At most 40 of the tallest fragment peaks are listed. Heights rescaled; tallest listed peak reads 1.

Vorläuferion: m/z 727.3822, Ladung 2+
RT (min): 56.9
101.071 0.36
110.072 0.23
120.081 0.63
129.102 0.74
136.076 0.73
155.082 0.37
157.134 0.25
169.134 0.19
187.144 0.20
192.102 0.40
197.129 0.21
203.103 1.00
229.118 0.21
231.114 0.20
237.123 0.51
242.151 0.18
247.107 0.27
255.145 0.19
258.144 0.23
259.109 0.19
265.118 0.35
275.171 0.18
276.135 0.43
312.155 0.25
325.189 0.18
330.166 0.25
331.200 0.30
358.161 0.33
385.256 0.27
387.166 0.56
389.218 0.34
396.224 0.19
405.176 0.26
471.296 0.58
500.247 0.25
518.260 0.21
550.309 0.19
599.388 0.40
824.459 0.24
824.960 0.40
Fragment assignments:
203.103	y2
331.200	y3
265.118	b2
247.107	b2-H2O
237.123	a2
312.155	int. TID-H2O
330.166	int. TID
358.161	int. IDE
389.218	int. LFQ
518.260	int. ELFQ
101.071	imm. Q
120.081	imm. F
136.076	imm. Y
Top candidate: YTIDELFQLKPS
Conf.: 0.35
Observed mass: 1452.750 Da

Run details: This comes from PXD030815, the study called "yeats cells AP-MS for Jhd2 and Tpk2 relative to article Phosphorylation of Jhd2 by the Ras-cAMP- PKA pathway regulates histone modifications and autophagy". The material is from Saccharomyces cerevisiae. The study asks how glucose availability, via the Ras-cAMP-PKA pathway, regulates histone H3K4 trimethylation through phosphorylation of the demethylase Jhd2 by the PKA subunit Tpk2. Affinity purification-mass spectrometry of tagged Jhd2 and Tpk2 from yeast was used to find interacting proteins and to map Jhd2 phosphorylation sites (S321, S340). Sample details: material: affinity-purified protein complexes from cell lysate; medium: YPD rich medium; time: grown to OD600 1.0; extract: anti-FLAG or IgG bead affinity purification, on-bead trypsin digest. Digested with trypsin. MS instrument: Q Exactive HF | fragmentation: HCD.